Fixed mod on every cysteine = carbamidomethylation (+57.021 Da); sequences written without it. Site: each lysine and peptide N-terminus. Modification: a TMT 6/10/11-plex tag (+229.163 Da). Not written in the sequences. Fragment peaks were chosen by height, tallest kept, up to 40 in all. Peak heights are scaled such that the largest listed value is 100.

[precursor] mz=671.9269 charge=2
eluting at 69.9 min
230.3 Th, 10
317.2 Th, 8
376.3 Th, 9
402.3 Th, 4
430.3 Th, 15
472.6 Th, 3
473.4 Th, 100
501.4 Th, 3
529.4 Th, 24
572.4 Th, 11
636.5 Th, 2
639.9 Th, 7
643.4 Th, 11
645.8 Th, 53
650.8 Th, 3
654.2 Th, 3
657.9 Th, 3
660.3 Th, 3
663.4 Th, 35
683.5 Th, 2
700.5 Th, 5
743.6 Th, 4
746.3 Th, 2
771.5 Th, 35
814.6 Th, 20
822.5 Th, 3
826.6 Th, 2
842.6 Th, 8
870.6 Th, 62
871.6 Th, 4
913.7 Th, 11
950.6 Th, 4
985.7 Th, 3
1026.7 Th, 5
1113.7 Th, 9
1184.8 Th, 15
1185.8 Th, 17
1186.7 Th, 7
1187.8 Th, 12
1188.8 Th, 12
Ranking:
#1 SLVNQVPK, 99%
PTMs: only the fixed ones | Elemental formula: C55[13C]8H109N13[15N]2O16 | Calculated monoisotopic mass: 1341.8386 Da | Intensity explained: 69% | Bond coverage: 7 of 7 | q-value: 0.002 | Species: Homo sapiens | Neutral mass: 1341.839 Da | Peptide ends: one end was not made by the enzyme | Order taken from the database: none
Fragment ions: 473.4 [y2], 870.6 [b6], 771.5 [b5], 663.4 [parent-H2O++], 529.4 [b3], 814.6 [y5], 430.3 [b2], 643.4 [b4], 913.7 [y6], 572.4 [y3], 376.3 [y1], 842.6 [a6], 317.2 [b1], 1026.7 [y7], 700.5 [y4], 950.6 [b7-NH3], 871.6 [b6 M+1], 743.6 [a5], 402.3 [a2], 501.4 [a3], 683.5 [y4-NH3]

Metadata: The sample derives from Homo sapiens. The proteins underwent trypsin digestion. Mass spectrometer Orbitrap Fusion Lumos, fragmentation CID. Fragments were measured at unit resolution, so match them within 0.5 m/z.